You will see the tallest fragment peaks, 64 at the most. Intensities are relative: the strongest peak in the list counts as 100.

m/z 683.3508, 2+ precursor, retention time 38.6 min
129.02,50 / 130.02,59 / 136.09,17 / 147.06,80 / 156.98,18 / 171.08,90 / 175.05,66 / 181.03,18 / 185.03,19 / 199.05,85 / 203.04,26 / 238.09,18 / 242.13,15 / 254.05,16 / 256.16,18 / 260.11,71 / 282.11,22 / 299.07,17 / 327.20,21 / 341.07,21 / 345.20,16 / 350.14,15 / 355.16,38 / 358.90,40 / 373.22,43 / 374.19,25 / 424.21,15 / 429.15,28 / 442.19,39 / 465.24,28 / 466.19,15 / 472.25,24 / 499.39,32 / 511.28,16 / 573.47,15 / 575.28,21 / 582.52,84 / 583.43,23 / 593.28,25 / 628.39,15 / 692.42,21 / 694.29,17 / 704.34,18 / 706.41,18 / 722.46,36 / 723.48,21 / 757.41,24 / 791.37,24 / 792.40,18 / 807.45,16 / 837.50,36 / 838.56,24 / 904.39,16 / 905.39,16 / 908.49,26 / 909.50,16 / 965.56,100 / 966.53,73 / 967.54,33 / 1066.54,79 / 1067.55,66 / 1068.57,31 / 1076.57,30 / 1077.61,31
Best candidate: DSPTGADSYVIIK
Estimated confidence: 99%
Molecular formula: C60H96N14O22 | Calculated monoisotopic mass: 1364.6824 Da | Backbone bonds with an ion: 10 of 12 | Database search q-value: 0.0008 | Measured neutral mass: 1364.687 Da | Residues whose order the peaks leave open: D1-S2, S8-Y9
Interpreted peaks:
965.56 → y9
582.52 → y11++
147.06 → y1
1066.54 → y10
966.53 → y9 13C
260.11 → y2
175.05 → a2
1067.55 → y10 13C
129.02 → y1-H2O
373.22 → y3
355.16 → y3-H2O
722.46 → y6
837.50 → y7
203.04 → b2
908.49 → y8
838.56 → y7 13C
472.25 → y4
282.11 → b3-H2O
723.48 → y6 13C
185.03 → b2-H2O
136.09 → immonium Y
909.50 → y8 13C
511.28 → b6-H2O
242.13 → y2-H2O

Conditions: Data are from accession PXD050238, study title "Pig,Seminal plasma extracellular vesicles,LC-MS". The sample derives from Sus scrofa domesticus. Sample conditions: strain: Yorkshire; material: seminal plasma extracellular vesicles; extract: ultracentrifugation-isolated vesicles, urea lysis, FASP trypsin digest. Proteolysis was carried out with trypsin. Acquired on Orbitrap Fusion with HCD. Expect fragment mass errors of up to 0.5 m/z.